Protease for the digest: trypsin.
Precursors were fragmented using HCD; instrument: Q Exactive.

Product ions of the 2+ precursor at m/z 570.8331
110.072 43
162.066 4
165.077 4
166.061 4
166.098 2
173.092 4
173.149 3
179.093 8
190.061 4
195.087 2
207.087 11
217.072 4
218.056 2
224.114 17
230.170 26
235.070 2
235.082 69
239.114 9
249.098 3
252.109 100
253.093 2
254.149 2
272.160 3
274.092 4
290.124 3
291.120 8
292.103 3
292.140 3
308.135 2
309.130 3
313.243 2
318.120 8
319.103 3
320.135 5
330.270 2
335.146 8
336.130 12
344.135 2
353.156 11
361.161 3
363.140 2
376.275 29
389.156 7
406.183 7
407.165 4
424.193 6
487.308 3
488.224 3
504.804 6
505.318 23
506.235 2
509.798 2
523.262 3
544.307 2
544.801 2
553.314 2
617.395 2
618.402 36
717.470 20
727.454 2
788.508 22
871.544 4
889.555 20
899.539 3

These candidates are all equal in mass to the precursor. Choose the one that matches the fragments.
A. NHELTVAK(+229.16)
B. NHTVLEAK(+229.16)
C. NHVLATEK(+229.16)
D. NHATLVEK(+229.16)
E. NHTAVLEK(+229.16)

Chosen: E (NHTAVLEK(+229.16)). The counts of b and y ions that match are 3 for A, 5 for B, 4 for C, 6 for D and 10 for E.

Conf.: 99%
Fragment matches: b2 at 252.109, b2-NH3 at 235.082, immonium H at 110.072, y3 at 618.402, y1 at 376.275, intact tag at 230.170, y2 at 505.318, y5 at 788.508, y6 at 889.555, y4 at 717.470, a2 at 224.114, b3-NH3 at 336.130, b3 at 353.156, internal-HT at 239.114, b3-H2O at 335.146, b4-H2O at 406.183, b4 at 424.193, y7-H2O++ at 504.804, internal-TA at 173.092, b4-NH3 at 407.165, y6-H2O at 871.544, y2-H2O at 487.308, b5 at 523.262, internal-TAV at 272.160, b5-NH3 at 506.235, internal-TAV-H2O at 254.149